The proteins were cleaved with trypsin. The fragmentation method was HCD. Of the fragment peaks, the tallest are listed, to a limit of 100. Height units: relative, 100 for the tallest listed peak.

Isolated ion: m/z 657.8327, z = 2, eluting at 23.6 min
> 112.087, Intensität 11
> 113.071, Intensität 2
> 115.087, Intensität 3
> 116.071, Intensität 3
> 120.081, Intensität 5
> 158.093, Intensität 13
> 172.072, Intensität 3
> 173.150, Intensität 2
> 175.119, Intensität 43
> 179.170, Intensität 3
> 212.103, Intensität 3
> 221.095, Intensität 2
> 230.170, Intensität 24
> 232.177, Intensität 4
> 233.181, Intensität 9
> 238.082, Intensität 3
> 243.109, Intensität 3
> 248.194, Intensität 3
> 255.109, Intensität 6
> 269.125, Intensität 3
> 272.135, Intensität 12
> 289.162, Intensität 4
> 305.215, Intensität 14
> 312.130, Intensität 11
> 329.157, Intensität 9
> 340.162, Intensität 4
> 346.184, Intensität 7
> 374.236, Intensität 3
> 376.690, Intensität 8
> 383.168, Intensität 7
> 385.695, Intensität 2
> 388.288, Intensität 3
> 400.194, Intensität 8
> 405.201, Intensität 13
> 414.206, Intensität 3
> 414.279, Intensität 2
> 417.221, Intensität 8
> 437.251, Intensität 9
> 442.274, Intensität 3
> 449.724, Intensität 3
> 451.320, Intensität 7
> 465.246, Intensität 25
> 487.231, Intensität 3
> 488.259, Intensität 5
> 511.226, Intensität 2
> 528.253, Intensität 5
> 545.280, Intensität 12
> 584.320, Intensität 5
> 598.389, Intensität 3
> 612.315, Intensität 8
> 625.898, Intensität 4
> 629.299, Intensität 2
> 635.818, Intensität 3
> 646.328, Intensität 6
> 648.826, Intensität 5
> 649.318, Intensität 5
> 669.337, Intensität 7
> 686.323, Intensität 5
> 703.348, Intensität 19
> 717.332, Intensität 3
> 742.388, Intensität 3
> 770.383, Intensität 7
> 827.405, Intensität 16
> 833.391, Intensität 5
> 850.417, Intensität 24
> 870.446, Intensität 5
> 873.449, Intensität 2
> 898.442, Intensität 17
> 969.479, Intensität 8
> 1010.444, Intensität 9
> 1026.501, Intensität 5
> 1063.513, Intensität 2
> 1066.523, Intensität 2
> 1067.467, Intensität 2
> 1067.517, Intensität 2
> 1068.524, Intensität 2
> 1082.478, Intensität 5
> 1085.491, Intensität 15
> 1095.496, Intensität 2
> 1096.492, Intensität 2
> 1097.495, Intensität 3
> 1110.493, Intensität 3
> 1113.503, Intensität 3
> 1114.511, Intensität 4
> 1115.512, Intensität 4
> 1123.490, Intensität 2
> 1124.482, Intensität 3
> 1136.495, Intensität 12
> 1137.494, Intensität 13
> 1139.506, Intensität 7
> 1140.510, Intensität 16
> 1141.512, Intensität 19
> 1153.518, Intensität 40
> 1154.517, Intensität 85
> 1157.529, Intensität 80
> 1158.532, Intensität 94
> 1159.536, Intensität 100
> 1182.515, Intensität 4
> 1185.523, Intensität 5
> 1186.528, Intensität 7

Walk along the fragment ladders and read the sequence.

The precursor ion (m/z 657.8327, charge 2+) has a neutral mass of 1313.651 Da.

We read the y series from the C-terminus, starting from water plus a proton (19.018):
y1 175.119: +156.101 = R
y2 289.162: +114.043 = N
y3 346.184: +57.022 = G
y4 417.221: +71.037 = A
y5 488.259: +71.038 = A
y6 545.280: +57.021 = G
y7 646.328: +101.048 = T
y8 703.348: +57.020 = G
y9 850.417: +147.069 = F
How far from the last y ion to MH+? 464.24 = C(+57.02) with the terminal +304.21

b fragments, read from the N-terminus, starting with one proton (1.007):
b1 465.246: +464.239 = C(+57.02) with the terminal +304.21
b2 612.315: +147.069 = F
b3 669.337: +57.022 = G
b4 770.383: +101.046 = T
b5 827.405: +57.022 = G
b6 898.442: +71.037 = A
b7 969.479: +71.037 = A
b8 1026.501: +57.022 = G
Last b ion to whole peptide (MH+, less water): 270.15 = possibly N + R (order not shown)

We match the spectrum to [+304.2071]-C[+57.0215]FGTGAAGNR, calculated mass 1313.647 Da.

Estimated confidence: very high
Peak labels:
- 112.087: imm. R-NH3
- 120.081: imm. F
- 158.093: y(1)-NH3
- 175.119: y(1)
- 243.109: AGN internal
- 272.135: y(2)-NH3
- 289.162: y(2)
- 305.215: cleaved tag
- 329.157: y(3)-NH3
- 346.184: y(3)
- 400.194: y(4)-NH3
- 417.221: y(4)
- 437.251: a(1)
- 465.246: b(1)
- 488.259: y(5)
- 528.253: y(6)-NH3
- 545.280: y(6)
- 584.320: a(2)
- 612.315: b(2)
- 629.299: y(7)-NH3
- 646.328: y(7)
- 648.826: parent-H2O++
- 649.318: parent-NH3++
- 669.337: b(3)
- 686.323: y(8)-NH3
- 703.348: y(8)
- 742.388: a(4)
- 770.383: b(4)
- 827.405: b(5)
- 833.391: y(9)-NH3
- 850.417: y(9)
- 870.446: a(6)
- 898.442: b(6)
- 969.479: b(7)
- 1026.501: b(8)